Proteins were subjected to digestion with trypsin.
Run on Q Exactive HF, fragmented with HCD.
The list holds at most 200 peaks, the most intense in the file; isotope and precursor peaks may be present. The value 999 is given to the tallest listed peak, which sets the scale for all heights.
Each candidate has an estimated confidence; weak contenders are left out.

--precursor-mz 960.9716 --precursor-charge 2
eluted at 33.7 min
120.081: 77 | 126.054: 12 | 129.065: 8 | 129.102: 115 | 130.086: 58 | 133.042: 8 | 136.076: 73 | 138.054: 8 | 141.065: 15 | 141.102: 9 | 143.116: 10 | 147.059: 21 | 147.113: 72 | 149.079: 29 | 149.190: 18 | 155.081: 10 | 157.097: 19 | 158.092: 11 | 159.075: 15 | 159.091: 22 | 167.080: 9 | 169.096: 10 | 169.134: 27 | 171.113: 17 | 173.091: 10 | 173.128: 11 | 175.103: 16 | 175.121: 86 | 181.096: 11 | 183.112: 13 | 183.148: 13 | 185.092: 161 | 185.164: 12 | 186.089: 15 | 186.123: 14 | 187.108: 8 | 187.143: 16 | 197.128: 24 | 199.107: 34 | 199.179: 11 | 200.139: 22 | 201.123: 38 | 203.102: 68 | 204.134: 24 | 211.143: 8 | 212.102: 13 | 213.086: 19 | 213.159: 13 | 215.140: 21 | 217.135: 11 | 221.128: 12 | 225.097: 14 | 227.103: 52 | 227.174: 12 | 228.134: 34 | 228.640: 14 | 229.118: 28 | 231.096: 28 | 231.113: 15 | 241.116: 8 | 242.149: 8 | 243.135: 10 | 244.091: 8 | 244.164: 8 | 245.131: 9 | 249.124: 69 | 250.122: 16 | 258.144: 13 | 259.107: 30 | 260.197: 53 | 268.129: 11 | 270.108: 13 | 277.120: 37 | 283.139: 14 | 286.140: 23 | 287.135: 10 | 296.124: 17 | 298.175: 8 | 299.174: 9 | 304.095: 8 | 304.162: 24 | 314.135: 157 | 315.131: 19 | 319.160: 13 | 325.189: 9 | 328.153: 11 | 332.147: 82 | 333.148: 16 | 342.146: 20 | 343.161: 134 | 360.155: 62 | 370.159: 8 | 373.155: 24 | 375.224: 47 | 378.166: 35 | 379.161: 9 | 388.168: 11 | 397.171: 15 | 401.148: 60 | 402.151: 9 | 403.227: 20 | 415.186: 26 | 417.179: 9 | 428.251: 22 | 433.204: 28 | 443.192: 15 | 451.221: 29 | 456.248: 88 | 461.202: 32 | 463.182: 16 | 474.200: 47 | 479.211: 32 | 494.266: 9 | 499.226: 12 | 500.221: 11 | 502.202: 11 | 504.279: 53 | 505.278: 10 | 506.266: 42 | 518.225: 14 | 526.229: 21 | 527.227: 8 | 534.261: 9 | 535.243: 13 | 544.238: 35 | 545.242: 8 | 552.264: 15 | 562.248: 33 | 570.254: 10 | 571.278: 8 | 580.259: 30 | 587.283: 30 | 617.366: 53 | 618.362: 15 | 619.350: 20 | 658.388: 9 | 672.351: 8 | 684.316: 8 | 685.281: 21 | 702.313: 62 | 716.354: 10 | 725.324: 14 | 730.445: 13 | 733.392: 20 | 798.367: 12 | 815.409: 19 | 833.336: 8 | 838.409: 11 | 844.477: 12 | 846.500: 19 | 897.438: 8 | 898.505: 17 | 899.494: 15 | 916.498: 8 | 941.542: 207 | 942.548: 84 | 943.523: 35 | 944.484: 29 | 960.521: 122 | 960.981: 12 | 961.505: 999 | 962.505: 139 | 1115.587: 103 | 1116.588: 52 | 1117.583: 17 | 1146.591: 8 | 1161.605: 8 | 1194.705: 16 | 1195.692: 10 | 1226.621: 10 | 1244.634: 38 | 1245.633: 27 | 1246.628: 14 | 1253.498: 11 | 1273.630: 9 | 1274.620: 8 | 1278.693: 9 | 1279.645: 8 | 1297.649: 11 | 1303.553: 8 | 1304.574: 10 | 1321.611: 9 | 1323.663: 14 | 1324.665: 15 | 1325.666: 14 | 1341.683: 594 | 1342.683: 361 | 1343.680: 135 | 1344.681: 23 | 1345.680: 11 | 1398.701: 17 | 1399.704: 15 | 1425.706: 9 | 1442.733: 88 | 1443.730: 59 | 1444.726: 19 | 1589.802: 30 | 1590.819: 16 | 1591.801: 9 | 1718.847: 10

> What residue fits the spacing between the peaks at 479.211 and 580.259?
Here the gap is 101.048, a match for threonine (T) with its residue mass of 101.048.

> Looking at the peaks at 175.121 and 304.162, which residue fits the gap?
Observed difference: 129.041. Matching residue: glutamate (E). Residue mass: 129.043.

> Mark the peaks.
imm F (120.081), y1-NH3 (158.092), int(TP-CO) (171.113), int(TV-CO) (173.128), y1 (175.121), int(TP-H2O) (181.096), int(TV-H2O) (183.112), b2-H2O (185.092), int(LT-CO) (187.143), int(LT-H2O) (197.128), int(TP) (199.107), int(IL-CO) (199.179), int(NI-CO) (200.139), int(TV) (201.123), b2 (203.102), int(PN) (212.102), int(TE-H2O) (213.086), int(LT) (215.140), int(FT-CO) (221.128), int(PE) (227.103), int(IL) (227.174), int(NI) (228.134), int(VE) (229.118), int(TE) (231.096), int(FT-H2O) (231.113), int(FT) (249.124), int(EF-H2O) (259.107), int(EF) (277.120), y2-NH3 (287.135), int(EC[Propionamide]) (304.095), y2 (304.162), b3-H2O (314.135), int(PNI) (325.189), int(TPE) (328.153), b3 (332.147), b3 13C (333.148), int(TEF-H2O) (360.155), int(TEF) (378.166), int(PEC[Propionamide]) (401.148), int(PEC[Propionamide]) 13C (402.151), y3 (403.227), a4 (451.221), b4-H2O (461.202), b4 (479.211), y4 (504.279), y4 13C (505.278), a5 (552.264), b5-H2O (562.248), b5 (580.259), y5 (617.366), y6 (730.445), y7 (844.477), y8 (941.542), y8 13C (942.548), y9 (1115.587), y9 13C (1116.588), y9 13C2 (1117.583), y10-H2O (1226.621), y10 (1244.634), y10 13C (1245.633), y10 13C2 (1246.628), b11 (1304.574), y11-H2O (1323.663), y11-NH3 (1324.665), y11-NH3 13C (1325.666), y11 (1341.683), y11 13C (1342.683), y11 13C2 (1343.680), y11 13C3 (1344.681), y12-NH3 (1425.706), y12 (1442.733), y12 13C (1443.730), y12 13C2 (1444.726), y13 (1589.802), y13 13C (1590.819), y14 (1718.847)

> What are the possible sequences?
TTEFTPEC[Propionamide]PNILTVER (90%)

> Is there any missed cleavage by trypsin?
No, none.

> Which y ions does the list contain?
y1, y2, y3, y4, y5, y6, y7, y8, y9, y10, y11, y12, y13 and y14.

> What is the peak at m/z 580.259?
The ion b5 accounts for m/z 580.259: the first 5 residues (TTEFT), charge 1+.